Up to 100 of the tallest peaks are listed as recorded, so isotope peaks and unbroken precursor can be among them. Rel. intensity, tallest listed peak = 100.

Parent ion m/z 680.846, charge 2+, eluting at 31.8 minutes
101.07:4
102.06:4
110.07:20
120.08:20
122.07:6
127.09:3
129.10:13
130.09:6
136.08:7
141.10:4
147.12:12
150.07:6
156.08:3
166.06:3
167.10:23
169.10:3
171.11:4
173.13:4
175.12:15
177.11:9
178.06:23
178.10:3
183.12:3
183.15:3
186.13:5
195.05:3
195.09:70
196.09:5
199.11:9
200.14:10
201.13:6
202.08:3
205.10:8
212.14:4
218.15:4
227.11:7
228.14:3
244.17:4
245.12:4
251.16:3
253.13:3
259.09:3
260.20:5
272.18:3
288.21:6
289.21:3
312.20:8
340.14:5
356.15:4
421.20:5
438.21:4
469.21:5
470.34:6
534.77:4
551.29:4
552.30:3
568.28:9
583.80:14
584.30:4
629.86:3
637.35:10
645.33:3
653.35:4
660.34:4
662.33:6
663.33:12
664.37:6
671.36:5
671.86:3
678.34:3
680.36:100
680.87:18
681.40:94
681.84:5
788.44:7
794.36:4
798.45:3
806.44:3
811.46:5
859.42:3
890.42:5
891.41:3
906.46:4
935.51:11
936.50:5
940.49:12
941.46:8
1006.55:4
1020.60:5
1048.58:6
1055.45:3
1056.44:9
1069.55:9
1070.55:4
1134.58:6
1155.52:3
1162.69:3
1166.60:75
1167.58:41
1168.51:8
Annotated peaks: 102.06 is imm. E, 110.07 is imm. H, 120.08 is imm. F, 136.08 is imm. Y, 167.10 is a_2, 175.12 is y_1, 195.09 is b_2, 196.09 is b_2 13C, 421.20 is b_4, 583.80 is y_9++, 811.46 is y_6, 940.49 is y_7, 1069.55 is y_8, 1070.55 is y_8 13C, 1166.60 is y_9
Best candidate: GHPEEFYNLVR
Posterior probability: 99%
Modified residues: none | Monoisotopic mass: 1359.6571 Da | Matched intensity: 30% | Cleavages seen: 5 of 10 | Protein match: Squalene synthase (FDFT1, P37268) | Location: 8-18 | Protein's organism: Homo sapiens | Termini: one end was not made by the enzyme | Order not fixed by the main ion series: G1-H2, F6-V10

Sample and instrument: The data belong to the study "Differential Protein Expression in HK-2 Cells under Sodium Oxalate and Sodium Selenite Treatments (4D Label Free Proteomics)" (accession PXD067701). The sample material stems from Homo sapiens. Conditions of this sample: strain: HK-2; material: cells; treatment: sodium oxalate. Proteolysis was carried out with trypsin. Tandem mass spectra were obtained on Q Exactive by means of HCD fragmentation.